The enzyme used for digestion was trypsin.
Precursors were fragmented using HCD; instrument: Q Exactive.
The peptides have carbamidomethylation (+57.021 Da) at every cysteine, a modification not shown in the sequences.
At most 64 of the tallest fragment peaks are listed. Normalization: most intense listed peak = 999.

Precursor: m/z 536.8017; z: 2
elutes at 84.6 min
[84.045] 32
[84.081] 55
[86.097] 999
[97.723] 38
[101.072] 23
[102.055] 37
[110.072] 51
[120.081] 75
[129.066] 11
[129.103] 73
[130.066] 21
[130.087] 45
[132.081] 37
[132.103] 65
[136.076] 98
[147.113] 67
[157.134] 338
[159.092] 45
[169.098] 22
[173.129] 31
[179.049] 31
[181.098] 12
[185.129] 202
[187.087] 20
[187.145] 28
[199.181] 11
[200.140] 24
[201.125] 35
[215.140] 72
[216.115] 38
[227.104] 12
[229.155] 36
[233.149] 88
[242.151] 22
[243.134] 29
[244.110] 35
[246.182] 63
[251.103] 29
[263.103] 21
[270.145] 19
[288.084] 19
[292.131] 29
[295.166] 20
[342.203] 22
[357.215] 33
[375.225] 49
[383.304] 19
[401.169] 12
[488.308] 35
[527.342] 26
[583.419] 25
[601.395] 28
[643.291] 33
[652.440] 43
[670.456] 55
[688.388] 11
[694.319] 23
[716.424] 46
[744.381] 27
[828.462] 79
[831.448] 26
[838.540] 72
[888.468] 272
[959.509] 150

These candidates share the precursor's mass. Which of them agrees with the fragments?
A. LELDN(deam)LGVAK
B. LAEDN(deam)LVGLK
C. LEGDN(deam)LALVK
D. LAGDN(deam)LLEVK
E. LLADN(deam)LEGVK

D. Count the b and y ions that match: 3 for A, 4 for B, 5 for C, 11 for D and 3 for E.

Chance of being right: 0.99
Explained peaks: 84.045 = imm(E-H2O) | 84.081 = imm(K-NH3) | 86.097 = imm(L/I) | 101.072 = int(AG-CO) | 102.055 = imm(E) | 129.066 = int(AG) | 129.103 = y1-H2O | 130.087 = y1-NH3 | 147.113 = y1 | 157.134 = a2 | 185.129 = b2 | 215.140 = int(LE-CO) | 229.155 = y2-NH3 | 242.151 = b3 | 243.134 = int(LE) | 246.182 = y2 | 288.084 = int(GDN(deam)) | 342.203 = int(N(deam)LL) | 357.215 = y3-H2O | 375.225 = y3 | 401.169 = int(GDN(deam)L) | 488.308 = y4 | 601.395 = y5 | 716.424 = y6 | 831.448 = y7 | 888.468 = y8 | 959.509 = y9